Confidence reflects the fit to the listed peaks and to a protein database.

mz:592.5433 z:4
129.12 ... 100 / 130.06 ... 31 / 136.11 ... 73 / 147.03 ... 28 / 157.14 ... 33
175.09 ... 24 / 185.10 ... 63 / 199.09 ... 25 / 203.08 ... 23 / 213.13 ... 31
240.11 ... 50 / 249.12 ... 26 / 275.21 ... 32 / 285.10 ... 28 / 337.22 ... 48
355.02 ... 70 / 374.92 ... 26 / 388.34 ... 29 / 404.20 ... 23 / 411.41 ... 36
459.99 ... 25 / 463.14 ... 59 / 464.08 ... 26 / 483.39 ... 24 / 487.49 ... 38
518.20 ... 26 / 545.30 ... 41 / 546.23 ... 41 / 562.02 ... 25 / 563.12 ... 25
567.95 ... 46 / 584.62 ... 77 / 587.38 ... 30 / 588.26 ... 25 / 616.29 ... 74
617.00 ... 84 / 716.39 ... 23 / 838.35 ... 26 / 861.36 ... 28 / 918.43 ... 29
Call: EKPSYDTEADPSEGLM[Oxidation]NVLKK
Reliability: 0.99
Also possible: nothing close
Modifications: oxidation on M16
Formula: C101H163N25O38S
Calculated mass: 2366.1312 Da
Precursor error: +5.5 ppm
Cleavages seen: 10 of 20
Source protein: Calcyclin-binding protein (Cacybp, Q6AYK6)
Species: Rattus norvegicus
Residues whose order the peaks leave open: E1-P3, S4-D10, S12-E13, M16-N17
Matched peaks:
129.12 ... 100 = y1-H2O / 130.06 ... 31 = n/a / 136.11 ... 73 = Imm-Y / 147.03 ... 28 = y1 / 157.14 ... 33 = n/a
175.09 ... 24 = n/a / 185.10 ... 63 = n/a / 199.09 ... 25 = n/a / 203.08 ... 23 = n/a / 213.13 ... 31 = n/a
240.11 ... 50 = b2-H2O / 249.12 ... 26 = n/a / 275.21 ... 32 = y2 / 285.10 ... 28 = n/a / 337.22 ... 48 = n/a
355.02 ... 70 = b3 / 374.92 ... 26 = y6++ / 388.34 ... 29 = y3 / 404.20 ... 23 = n/a / 411.41 ... 36 = y11+++ or b7++
459.99 ... 25 = y8++ / 463.14 ... 59 = n/a / 464.08 ... 26 = n/a / 483.39 ... 24 = n/a / 487.49 ... 38 = y4
518.20 ... 26 = n/a / 545.30 ... 41 = n/a / 546.23 ... 41 = n/a / 562.02 ... 25 = n/a / 563.12 ... 25 = n/a
567.95 ... 46 = y10++ / 584.62 ... 77 = n/a / 587.38 ... 30 = n/a / 588.26 ... 25 = n/a / 616.29 ... 74 = y11++
617.00 ... 84 = n/a / 716.39 ... 23 = b13-H2O++ / 838.35 ... 26 = n/a / 861.36 ... 28 = y7 / 918.43 ... 29 = y8

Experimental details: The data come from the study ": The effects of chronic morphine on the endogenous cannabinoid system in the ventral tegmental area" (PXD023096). The sample was sourced from Rattus norvegicus. The study asks how repeated (sustained) morphine exposure alters the endogenous cannabinoid system in the rat ventral tegmental area. Ventral tegmental area tissue from rats given morphine or saline twice daily for five days was compared by label-free proteomics: eight rats, each lane cut into seven gel slices. Sample conditions: strain: Sprague Dawley; material: ventral tegmental area tissue; extract: RIPA lysate, SDS-PAGE in-gel trypsin digest. The measurements were made on Orbitrap Fusion Lumos. Fragment masses are of low resolution, good to about 0.5 m/z.